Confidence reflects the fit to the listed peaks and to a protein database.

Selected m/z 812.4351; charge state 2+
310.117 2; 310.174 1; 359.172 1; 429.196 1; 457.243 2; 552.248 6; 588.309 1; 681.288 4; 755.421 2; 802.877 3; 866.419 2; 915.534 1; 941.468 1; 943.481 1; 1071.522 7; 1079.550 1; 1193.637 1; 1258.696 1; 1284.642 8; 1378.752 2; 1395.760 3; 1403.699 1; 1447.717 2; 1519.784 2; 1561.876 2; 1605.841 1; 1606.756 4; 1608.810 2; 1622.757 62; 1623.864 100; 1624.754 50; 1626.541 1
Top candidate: DIHEK(hib)QDTLIGLR
Confidence: tentative
Annotation: 915.534 y8; 1258.696 y10; 1395.760 y11; 1378.752 y11-NH3; 1623.864 parent

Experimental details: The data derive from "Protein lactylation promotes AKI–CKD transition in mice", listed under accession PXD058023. Sample species: Mus musculus. Recorded for this sample: material: kidney. The digesting enzyme was trypsin. Acquisition was done on timsTOF Pro. Fragments with a clear isotope pattern were recalculated as singly charged ions.